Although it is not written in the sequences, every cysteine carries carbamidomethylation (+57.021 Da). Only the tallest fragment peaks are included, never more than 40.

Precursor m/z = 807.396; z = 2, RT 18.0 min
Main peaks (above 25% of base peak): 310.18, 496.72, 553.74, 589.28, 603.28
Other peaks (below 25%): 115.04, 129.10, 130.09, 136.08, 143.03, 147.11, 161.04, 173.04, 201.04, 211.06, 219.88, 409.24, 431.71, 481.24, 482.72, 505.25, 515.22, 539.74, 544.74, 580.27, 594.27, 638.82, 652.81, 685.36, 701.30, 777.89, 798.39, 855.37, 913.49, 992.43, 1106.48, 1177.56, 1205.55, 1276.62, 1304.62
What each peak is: 129.10: y1-H2O, 130.09: y1-NH3, 136.08: immonium Y, 147.11: y1, 310.18: y2, 409.24: y3, 496.72: b8++, 515.22: b4, 544.74: b9-H2O++, 553.74: b9++, 594.27: b10-H2O++, 603.28: b10++, 652.81: b11++, 685.36: y11++, 701.30: b5, 798.39: p-H2O++, 855.37: b7, 913.49: y8, 992.43: b8, 1106.48: b9, 1205.55: b10, 1276.62: a11, 1304.62: b11
Possible sequences: {"EDNRWPGHNVVYK": "99%"}
Modifications: none | Calculated monoisotopic mass: 1612.7746 Da | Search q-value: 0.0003 | Taxon: Plasmodium falciparum | Observed mass: 1612.777 Da

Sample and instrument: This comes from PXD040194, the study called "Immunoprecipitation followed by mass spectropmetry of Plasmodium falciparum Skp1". This one is from Plasmodium falciparum 3D7. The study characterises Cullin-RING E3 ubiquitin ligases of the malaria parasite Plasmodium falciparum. Digested with trypsin. MS2 spectra: HCD, acquired on Q Exactive HF.